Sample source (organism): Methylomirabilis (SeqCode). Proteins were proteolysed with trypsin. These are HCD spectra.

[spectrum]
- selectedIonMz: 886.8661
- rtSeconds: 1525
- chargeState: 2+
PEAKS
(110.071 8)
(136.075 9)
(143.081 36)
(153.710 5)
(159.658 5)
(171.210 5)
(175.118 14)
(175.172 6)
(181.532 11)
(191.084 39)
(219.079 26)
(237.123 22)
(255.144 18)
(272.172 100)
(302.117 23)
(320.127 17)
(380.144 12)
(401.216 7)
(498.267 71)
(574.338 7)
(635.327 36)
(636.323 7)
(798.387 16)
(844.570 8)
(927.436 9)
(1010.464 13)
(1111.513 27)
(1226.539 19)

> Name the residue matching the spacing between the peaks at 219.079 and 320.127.
They sit 101.048 apart, and that matches threonine (T) (residue mass 101.048).

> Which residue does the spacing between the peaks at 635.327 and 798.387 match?
The spacing of 163.060 matches tyrosine (Y), whose residue mass is 163.063.

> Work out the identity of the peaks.
110.07 -> H immonium | 136.08 -> Y immonium | 175.12 -> y1 | 191.08 -> a2 | 219.08 -> b2 | 255.14 -> y2-NH3 | 272.17 -> y2 | 302.12 -> b3-H2O | 320.13 -> b3 | 380.14 -> internal-TYD | 401.22 -> y3 | 498.27 -> y4 | 635.33 -> y5 | 798.39 -> y6 | 927.44 -> y7 | 1010.46 -> y8-CH4SO | 1111.51 -> y9-CH4SO | 1226.54 -> y10-CH4SO

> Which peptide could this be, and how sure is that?
SMTYDTM[Oxidation]EYHPEPR, probability 0.99

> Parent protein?
Nitrite reductase, cytochrome cd1 type (nirS, D5MIV5, Methylomirabilis oxygeniifera), residues 278 to 291 (shared; other genes: 1).

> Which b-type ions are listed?
b2 and b3.

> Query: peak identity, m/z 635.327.
The peak at m/z 635.327 is y5: the last 5 residues (HPEPR), charge 1+.